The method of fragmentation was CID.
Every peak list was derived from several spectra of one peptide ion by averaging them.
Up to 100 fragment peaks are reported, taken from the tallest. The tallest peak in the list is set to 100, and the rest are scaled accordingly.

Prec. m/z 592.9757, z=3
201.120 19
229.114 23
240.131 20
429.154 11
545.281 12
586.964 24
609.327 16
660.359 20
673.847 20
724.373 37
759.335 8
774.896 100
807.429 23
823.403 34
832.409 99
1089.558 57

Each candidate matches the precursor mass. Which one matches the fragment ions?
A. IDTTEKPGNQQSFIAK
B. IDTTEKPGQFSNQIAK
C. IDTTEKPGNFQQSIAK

Best fit: B

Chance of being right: 99%
Fragment ions: 201.120 a2, 229.114 b2, 545.281 y10²⁺, 586.964 parent-H2O³⁺, 609.327 y11²⁺, 660.359 y6, 673.847 y12²⁺, 724.373 y13²⁺, 774.896 y14²⁺, 807.429 y7, 823.403 y15-H2O²⁺, 832.409 y15²⁺, 1089.558 y10